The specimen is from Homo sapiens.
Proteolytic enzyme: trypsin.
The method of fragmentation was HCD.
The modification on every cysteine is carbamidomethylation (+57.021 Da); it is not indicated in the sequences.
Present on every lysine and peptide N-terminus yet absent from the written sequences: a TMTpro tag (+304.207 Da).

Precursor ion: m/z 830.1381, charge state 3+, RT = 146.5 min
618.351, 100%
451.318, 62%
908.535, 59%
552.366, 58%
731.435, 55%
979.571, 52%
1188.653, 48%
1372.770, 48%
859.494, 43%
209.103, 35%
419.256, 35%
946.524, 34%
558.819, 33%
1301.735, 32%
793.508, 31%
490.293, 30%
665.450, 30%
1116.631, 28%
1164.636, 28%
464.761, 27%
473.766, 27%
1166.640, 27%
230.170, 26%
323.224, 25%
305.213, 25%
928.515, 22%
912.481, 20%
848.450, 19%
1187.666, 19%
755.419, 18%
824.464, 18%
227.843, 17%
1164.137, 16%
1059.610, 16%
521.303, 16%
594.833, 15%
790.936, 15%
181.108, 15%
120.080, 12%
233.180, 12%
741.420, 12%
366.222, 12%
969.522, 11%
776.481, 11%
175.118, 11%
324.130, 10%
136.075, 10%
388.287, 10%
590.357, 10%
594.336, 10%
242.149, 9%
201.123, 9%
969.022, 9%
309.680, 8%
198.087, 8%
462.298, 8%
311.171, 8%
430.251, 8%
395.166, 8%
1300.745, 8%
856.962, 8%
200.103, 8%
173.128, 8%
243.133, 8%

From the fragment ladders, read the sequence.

A neutral mass of 2487.392 Da follows from the precursor at m/z 830.1381 with charge 3+.

y ions in order from the C-terminus, measured from water plus a proton (19.018):
y1 451.318: +432.300 = K(+304.21)
y2 552.366: +101.048 = T
y3 665.450: +113.084 = L/I
y4 793.508: +128.058 = Q
y5 908.535: +115.027 = D
y6 979.571: +71.036 = A
y7 1116.631: +137.060 = H
y8 1187.666: +71.035 = A
y9 1300.745: +113.079 = L/I
Mass difference, last y ion to MH+: 1187.65 = an unread stretch

b series, reading in from the N-terminus, initial value a proton (1.007):
b1 419.256: +418.249 = N with the terminal +304.21
b2 490.293: +71.037 = A
b3 618.351: +128.058 = Q
b4 731.435: +113.084 = L/I
b5 859.494: +128.059 = Q
b6 946.524: +87.030 = S
b7 1059.610: +113.086 = L/I
b8 1188.653: +129.043 = E
b9 1301.735: +113.082 = L/I
b10 1372.770: +71.035 = A

The match is NAQLQSLELAHADQLTK (calculated mass 2487.394 Da). Caveat: nothing in these steps tells L from I.

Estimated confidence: high, 99%
What each peak is:
| m/z | ion |
|---|---|
| 173.128 | internal SL-CO |
| 181.108 | internal AH-CO |
| 200.103 | internal AQ |
| 201.123 | internal SL |
| 209.103 | internal AH |
| 242.149 | internal QL |
| 243.133 | internal LE |
| 305.213 | tag ion |
| 324.130 | internal HAD |
| 395.166 | internal AHAD |
| 419.256 | b(1) |
| 451.318 | y(1) |
| 462.298 | a(2) |
| 490.293 | b(2) |
| 552.366 | y(2) |
| 558.819 | y(7)++ |
| 590.357 | a(3) |
| 594.336 | y(8)++ |
| 594.833 | y(8)++ M+1 |
| 618.351 | b(3) |
| 665.450 | y(3) |
| 731.435 | b(4) |
| 755.419 | b(11)++ |
| 776.481 | y(4)-NH3 |
| 790.936 | b(12)++ |
| 793.508 | y(4) |
| 824.464 | parent-NH3+++ |
| 848.450 | b(13)++ |
| 859.494 | b(5) |
| 908.535 | y(5) |
| 912.481 | b(14)++ |
| 928.515 | b(6)-H2O |
| 946.524 | b(6) |
| 969.022 | b(15)++ |
| 969.522 | b(15)++ M+1 |
| 979.571 | y(6) |
| 1059.610 | b(7) |
| 1116.631 | y(7) |
| 1187.666 | y(8) |
| 1188.653 | b(8) |
| 1300.745 | y(9) |
| 1301.735 | b(9) |
| 1372.770 | b(10) |